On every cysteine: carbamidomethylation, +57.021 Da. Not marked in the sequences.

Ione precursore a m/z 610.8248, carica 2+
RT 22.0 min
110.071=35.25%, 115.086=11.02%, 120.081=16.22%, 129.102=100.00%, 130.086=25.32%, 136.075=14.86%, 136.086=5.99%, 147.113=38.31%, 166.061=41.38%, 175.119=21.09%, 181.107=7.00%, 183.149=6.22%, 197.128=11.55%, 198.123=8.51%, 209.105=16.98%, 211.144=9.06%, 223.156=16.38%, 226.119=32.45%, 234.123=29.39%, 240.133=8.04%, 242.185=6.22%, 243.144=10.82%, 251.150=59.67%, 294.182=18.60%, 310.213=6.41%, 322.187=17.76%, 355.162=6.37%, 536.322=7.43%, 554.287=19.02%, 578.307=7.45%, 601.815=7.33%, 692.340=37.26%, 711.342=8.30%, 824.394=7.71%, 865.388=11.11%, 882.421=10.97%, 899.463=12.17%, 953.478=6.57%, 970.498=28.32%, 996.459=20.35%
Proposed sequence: IHASFENKFK
Probability: 99%
Modified residues: none
Calculated mass: 1219.6350 Da
Share of listed intensity explained: 58%
Backbone bonds with an ion: 6 of 9
Measured neutral mass: 1219.635 Da
Labelled peaks:
110.071=35.25% = imm(H), 115.086=11.02% = ?, 120.081=16.22% = imm(F), 129.102=100.00% = y1-H2O, 130.086=25.32% = y1-NH3, 136.075=14.86% = ?, 136.086=5.99% = ?, 147.113=38.31% = y1, 166.061=41.38% = ?, 175.119=21.09% = ?, 181.107=7.00% = HA-CO internal, 183.149=6.22% = ?, 197.128=11.55% = ?, 198.123=8.51% = ?, 209.105=16.98% = HA internal, 211.144=9.06% = ?, 223.156=16.38% = a2, 226.119=32.45% = ?, 234.123=29.39% = ?, 240.133=8.04% = ?, 242.185=6.22% = ?, 243.144=10.82% = NK internal, 251.150=59.67% = b2, 294.182=18.60% = y2, 310.213=6.41% = ?, 322.187=17.76% = b3, 355.162=6.37% = ?, 536.322=7.43% = y4, 554.287=19.02% = y9^2+, 578.307=7.45% = ?, 601.815=7.33% = precursor-H2O^2+, 692.340=37.26% = ?, 711.342=8.30% = ?, 824.394=7.71% = ?, 865.388=11.11% = ?, 882.421=10.97% = ?, 899.463=12.17% = y7, 953.478=6.57% = y8-NH3, 970.498=28.32% = y8, 996.459=20.35% = ?

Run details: The sample: run type: standard. These are HCD spectra. Sample: chemically synthesised peptides.